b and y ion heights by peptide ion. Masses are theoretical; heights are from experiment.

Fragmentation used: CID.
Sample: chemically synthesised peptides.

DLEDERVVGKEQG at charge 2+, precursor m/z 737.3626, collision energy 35
(679.849 : 100) y12++; (956.468 : 81) b8+; (1141.585 : 54) b10+; (501.272 : 49) y9++;
(635.817 : 45) b11++; (518.257 : 43) y5+; (699.847 : 30) b12++; (1001.537 : 23) y9+;
(623.307 : 20) y11++; (857.400 : 20) b7+; (1013.490 : 18) b9+; (558.786 : 16) y10++;
(872.495 : 15) y8+; (1270.627 : 15) b11+; (617.325 : 14) y6+; (716.394 : 11) y7+;
(758.332 : 10) b6+; (461.235 : 7) y4+; (473.188 : 6) b4+; (1116.564 : 6) y10+;
(333.140 : 5) y3+; (436.751 : 3) y8++; (571.296 : 3) b10++; (602.230 : 3) b5+;
(1245.607 : 3) y11+; (229.118 : 2) b2+; (358.161 : 2) b3+; (507.249 : 2) b9++

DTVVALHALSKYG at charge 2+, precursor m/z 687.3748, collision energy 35
(649.859 : 100) b12++; (920.520 : 92) b9+; (1007.552 : 46) b10+; (775.410 : 43) y7+;
(959.531 : 43) y9+; (1135.647 : 34) b11+; (638.351 : 31) y6+; (888.494 : 30) y8+;
(807.436 : 28) b8+; (629.861 : 26) y12++; (736.399 : 23) b7+; (568.327 : 22) b11++;
(454.230 : 21) y4+; (1058.599 : 21) y10+; (486.256 : 16) b5+; (529.803 : 16) y10++;
(599.340 : 16) b6+; (316.150 : 15) b3+; (579.338 : 15) y11++; (567.314 : 14) y5+;
(239.103 : 10) y2+; (367.198 : 10) y3+; (415.219 : 10) b4+; (480.269 : 6) y9++;
(368.703 : 5) b7++; (217.082 : 3) b2+; (388.208 : 3) y7++; (1157.668 : 3) y11+;
(444.751 : 2) y8++; (460.764 : 2) b9++; (504.280 : 1) b10++

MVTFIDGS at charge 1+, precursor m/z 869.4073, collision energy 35
(707.343 : 100) b6+; (592.316 : 93) b5+; (764.365 : 58) b7+; (639.298 : 39) y6+;
(479.232 : 23) b4+; (538.251 : 18) y5+; (332.164 : 6) b3+; (391.182 : 4) y4+;
(738.367 : 3) y7+

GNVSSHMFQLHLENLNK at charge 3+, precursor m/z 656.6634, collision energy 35
(849.425 : 100) y14++; (911.439 : 51) b16++; (693.864 : 36) y11++; (805.909 : 32) y13++;
(730.409 : 30) y6+; (762.393 : 29) y12++; (619.790 : 27) b11++; (854.417 : 27) b15++;
(628.343 : 26) y10++; (617.325 : 20) y5+; (797.875 : 19) b14++; (867.468 : 17) y7+;
(434.238 : 16) y7++; (1101.515 : 14) b10+; (582.263 : 11) b6+; (554.809 : 10) y9++;
(488.283 : 9) y4+; (713.304 : 9) b7+; (740.854 : 9) b13++; (676.332 : 8) b12++;
(358.172 : 7) b4+; (980.552 : 7) y8+; (988.431 : 7) b9+; (271.140 : 6) b3+;
(490.780 : 5) y8++; (261.156 : 4) y2+; (374.240 : 4) y3+; (445.204 : 4) b5+;
(551.261 : 4) b10++; (357.155 : 3) b7++; (955.981 : 3) y16++; (365.708 : 2) y6++;
(430.690 : 2) b8++; (860.372 : 1) b8+; (1108.611 : 1) y9+; (1238.573 : 1) b11+;
(1351.658 : 1) b12+

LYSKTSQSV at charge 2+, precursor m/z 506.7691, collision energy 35
(736.384 : 100) y7+; (448.230 : 27) b8++; (277.155 : 26) b2+; (808.420 : 11) b7+;
(205.118 : 7) y2+; (364.187 : 5) b3+; (450.227 : 5) y8++; (521.257 : 5) y5+;
(649.352 : 5) y6+; (899.447 : 5) y8+; (492.282 : 4) b4+; (404.714 : 3) b7++;
(420.209 : 3) y4+; (895.452 : 3) b8+; (333.177 : 2) y3+; (680.361 : 2) b6+;
(593.329 : 1) b5+

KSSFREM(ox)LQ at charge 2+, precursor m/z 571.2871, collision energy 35
(1013.472 : 100) y8+; (498.253 : 39) b8++; (926.440 : 39) y7+; (995.498 : 22) b8+;
(735.378 : 12) b6+; (839.408 : 9) y6+; (882.414 : 9) b7+; (441.711 : 7) b7++;
(507.240 : 7) y8++; (536.238 : 6) y4+; (606.336 : 6) b5+; (692.340 : 6) y5+;
(216.134 : 4) b2+; (260.160 : 3) y2+; (407.196 : 3) y3+; (420.208 : 3) y6++